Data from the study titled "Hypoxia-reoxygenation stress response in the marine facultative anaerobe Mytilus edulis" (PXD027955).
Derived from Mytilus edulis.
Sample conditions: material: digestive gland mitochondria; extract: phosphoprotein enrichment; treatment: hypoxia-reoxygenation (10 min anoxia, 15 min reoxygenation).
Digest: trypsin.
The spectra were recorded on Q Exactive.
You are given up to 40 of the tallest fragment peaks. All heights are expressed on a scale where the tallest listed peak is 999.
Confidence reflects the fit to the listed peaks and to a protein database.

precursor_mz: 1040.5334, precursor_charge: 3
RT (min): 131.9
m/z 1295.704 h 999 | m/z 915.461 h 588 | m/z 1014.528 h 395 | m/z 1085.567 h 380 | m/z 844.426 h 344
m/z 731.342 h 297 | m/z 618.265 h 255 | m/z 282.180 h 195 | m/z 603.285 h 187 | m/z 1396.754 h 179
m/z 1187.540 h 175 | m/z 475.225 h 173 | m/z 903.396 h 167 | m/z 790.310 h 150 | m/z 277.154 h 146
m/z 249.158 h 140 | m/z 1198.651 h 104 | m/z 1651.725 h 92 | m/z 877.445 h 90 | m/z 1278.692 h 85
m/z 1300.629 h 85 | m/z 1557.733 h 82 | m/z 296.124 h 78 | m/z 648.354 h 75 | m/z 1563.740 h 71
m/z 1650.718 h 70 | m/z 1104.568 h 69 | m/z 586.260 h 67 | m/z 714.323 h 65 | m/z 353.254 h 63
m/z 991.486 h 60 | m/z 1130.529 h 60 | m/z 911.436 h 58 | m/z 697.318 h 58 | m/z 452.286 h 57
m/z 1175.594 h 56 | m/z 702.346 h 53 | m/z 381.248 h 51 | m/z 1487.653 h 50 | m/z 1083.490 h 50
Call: YLLSNGASQGLATQDGFTPLAVALQQGNER (90%)
PTMs: none; Molecular formula: C135H215N39O46; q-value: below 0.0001; Source protein: ANK (MEDL_67026, A0A8S3VL63); Location: 141-170; Organism: Mytilus edulis; Neutral mass: 3118.578 Da; Order taken from the database: Y1-L2, L3-G10, T13-F17, G27-R30
Annotated peaks: 249.158 -> a2, 277.154 -> b2, 282.180 -> int. PLA, 381.248 -> int. PLAV, 452.286 -> int. PLAVA, 475.225 -> y4, 586.260 -> y5-17, 603.285 -> y5, 648.354 -> y12^2, 702.346 -> b7-17, 714.323 -> y6-17, 731.342 -> y6, 844.426 -> y7, 915.461 -> y8, 991.486 -> b10, 1014.528 -> y9, 1085.567 -> y10, 1104.568 -> b11, 1175.594 -> b12, 1198.651 -> y11, 1278.692 -> y12-17, 1295.704 -> y12, 1396.754 -> y13